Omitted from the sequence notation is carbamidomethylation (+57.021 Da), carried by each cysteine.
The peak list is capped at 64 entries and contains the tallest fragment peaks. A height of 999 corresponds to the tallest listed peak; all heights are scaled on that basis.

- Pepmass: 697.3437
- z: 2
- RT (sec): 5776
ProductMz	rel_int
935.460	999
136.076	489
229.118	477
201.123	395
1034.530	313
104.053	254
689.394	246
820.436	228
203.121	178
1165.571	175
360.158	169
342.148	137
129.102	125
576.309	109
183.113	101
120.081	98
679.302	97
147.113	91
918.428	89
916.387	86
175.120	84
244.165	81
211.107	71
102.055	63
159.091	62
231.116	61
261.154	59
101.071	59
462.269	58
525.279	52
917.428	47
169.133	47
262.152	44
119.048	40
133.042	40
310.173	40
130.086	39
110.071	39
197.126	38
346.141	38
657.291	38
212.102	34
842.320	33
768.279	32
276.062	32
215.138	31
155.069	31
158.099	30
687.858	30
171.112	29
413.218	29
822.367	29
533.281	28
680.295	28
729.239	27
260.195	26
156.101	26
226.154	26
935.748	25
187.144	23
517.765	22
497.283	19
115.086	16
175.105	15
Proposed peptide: EVMVN[Deamidated]MLNSLSR (near certain)
Molecular formula: C57H100N16O20S2
Calculated monoisotopic mass: 1392.6741 Da
Precursor mass error: -0.9 ppm
Source protein: Sperm microtubule inner protein 6 (SPMIP6, Q8NCR6)
Position in protein: 160-171
Species: Homo sapiens
Neutral mass: 1392.673 Da
Order not shown by the fragments: E1-V2, S9-L10
What each peak is: a(1) 102.055, M immonium 104.053, y(1) 175.120, a(2) 201.123, int(VM-CO) 203.121, b(2)-H2O 211.107, b(2) 229.118, int(VM) 231.116, y(2) 262.152, b(3)-H2O 342.148, int(MVN[Deamidated]) 346.141, b(3) 360.158, y(4) 462.269, y(9)++ 517.765, y(5) 576.309, y(6) 689.394, y(7) 820.436, y(8)-NH3 918.428, y(8) 935.460, y(9) 1034.530, y(10) 1165.571

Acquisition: Sampled organism(s): Homo sapiens. Sample details: material: ejaculated spermatozoa. Protein cleavage by trypsin. Peptide fragmentation: HCD.